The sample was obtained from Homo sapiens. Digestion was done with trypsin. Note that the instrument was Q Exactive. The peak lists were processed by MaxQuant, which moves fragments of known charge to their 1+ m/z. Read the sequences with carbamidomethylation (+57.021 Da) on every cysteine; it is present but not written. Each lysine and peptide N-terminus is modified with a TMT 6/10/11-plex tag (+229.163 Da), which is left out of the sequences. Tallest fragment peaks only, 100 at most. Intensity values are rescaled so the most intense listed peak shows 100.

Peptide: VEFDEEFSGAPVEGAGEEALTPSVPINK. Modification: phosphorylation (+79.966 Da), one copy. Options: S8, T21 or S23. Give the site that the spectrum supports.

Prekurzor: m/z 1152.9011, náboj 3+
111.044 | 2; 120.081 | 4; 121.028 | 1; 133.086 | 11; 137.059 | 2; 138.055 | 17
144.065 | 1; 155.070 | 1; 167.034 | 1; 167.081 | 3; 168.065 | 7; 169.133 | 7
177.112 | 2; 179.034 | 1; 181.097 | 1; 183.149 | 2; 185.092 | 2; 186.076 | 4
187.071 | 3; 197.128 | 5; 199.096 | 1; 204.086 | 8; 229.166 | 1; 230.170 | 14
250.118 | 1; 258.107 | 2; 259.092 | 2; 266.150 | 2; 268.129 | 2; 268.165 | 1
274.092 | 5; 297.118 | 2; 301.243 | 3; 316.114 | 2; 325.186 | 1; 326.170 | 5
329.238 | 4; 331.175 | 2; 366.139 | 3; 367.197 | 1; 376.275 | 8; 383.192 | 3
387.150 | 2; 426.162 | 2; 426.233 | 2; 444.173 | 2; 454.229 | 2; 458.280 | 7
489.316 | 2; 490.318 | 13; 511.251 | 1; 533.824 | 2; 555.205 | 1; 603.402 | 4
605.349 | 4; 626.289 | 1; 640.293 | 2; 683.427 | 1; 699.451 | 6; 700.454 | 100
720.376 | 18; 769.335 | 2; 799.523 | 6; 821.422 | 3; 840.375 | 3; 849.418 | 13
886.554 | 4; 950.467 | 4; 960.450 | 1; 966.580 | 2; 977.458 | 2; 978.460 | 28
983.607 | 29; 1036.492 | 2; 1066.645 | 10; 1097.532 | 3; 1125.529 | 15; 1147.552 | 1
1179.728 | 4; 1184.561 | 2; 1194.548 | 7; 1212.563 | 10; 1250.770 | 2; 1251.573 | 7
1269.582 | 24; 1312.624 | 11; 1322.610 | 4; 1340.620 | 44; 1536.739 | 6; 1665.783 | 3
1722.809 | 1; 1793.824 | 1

The peptide is VEFDEEFSGAPVEGAGEEALT[Phospho]PSVPINK; the site is T21. The modification must be on T21, not on S23, to fit y6 at 886.554 and y7 at 983.607. T21 fits b8 at 1212.563, b9 at 1269.582 and b10 at 1340.620; the alternative, S8, fails to.

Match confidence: high
Fragment ions:
120.081 imm F
167.081 internal-PS-H2O
169.133 internal-PV-CO
185.092 internal-PS
187.071 internal-EG
197.128 internal-PV
230.170 tag ion
258.107 internal-EGA
259.092 internal-EE
268.165 internal-APV
301.243 a1
316.114 internal-GEE
325.186 internal-PIN
326.170 internal-PVE
329.238 b1
366.139 internal-ALT[Phospho]
376.275 y1
383.192 internal-PVEG
387.150 internal-AGEE
454.229 internal-PVEGA
458.280 b2
490.318 y2
511.251 internal-PVEGAG
533.824 y8-H3PO4++
603.402 y3
605.349 b3
683.427 y4-NH3
700.454 y4
720.376 b4
799.523 y5
821.422 a5
849.418 b5
886.554 y6
950.467 a6
960.450 b6-H2O
966.580 y7-NH3
978.460 b6
983.607 y7
1066.645 y8-H3PO4
1097.532 a7
1125.529 b7
1179.728 y9-H3PO4
1184.561 a8
1194.548 b8-H2O
1212.563 b8
1250.770 y10-H3PO4
1251.573 b9-H2O
1269.582 b9
1312.624 a10
1322.610 b10-H2O
1340.620 b10
1536.739 b12
1665.783 b13
1722.809 b14